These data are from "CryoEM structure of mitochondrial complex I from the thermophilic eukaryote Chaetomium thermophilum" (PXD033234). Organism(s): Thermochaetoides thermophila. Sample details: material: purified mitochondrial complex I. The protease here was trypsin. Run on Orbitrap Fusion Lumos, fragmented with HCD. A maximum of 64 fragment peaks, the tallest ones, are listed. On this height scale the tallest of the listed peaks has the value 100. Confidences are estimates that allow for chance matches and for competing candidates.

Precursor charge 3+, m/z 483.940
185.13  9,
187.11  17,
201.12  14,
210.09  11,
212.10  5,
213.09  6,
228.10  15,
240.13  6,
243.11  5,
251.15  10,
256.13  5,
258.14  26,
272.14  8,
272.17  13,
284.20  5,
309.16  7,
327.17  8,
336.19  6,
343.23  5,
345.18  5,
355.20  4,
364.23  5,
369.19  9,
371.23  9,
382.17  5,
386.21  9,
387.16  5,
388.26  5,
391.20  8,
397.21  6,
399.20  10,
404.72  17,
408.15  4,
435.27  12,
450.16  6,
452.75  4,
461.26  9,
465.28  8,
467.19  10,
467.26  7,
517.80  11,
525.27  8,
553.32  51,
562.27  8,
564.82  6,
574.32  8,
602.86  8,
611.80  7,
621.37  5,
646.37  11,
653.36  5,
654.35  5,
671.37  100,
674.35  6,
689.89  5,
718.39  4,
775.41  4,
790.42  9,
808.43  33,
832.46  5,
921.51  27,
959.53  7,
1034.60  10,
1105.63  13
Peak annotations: 388.26 is y3, 574.32 is y5, 671.37 is y6, 336.19 is y6 2+, 808.43 is y7, 404.72 is y7 2+, 921.51 is y8, 461.26 is y8 2+, 1034.60 is y9, 517.80 is y9 2+, 1105.63 is y10, 553.32 is y10 2+, 602.86 is y11 2+, 646.37 is y12 2+, 689.89 is y13 2+, 345.18 is b4, 467.26 is b10 2+, 258.14 is y2-NH3, 371.23 is y3-NH3, 653.36 is y6-H2O, 654.35 is y6-NH3, 790.42 is y7-H2O, 452.75 is y8-NH3 2+, 228.10 is b3-H2O, 327.17 is b4-H2O, 185.13 is int. AI, 187.11 is int. SV, 251.15 is int. IH, 284.20 is int. VAI, 364.23 is int. IIH, 397.21 is int. PGEL, 435.27 is int. AIIH, 525.27 is int. PGELQ
Proposed sequence: ASSVAIIHPGELQK (0.99)
Modifications: none | Theoretical neutral mass: 1448.7987 Da | Protein match: Nicotinate-nucleotide pyrophosphorylase [carboxylating] (CTHT_0014810, G0S1U1) | Protein positions: 306-319 | Species: Chaetomium thermophilum | Precursor neutral mass: 1448.798 Da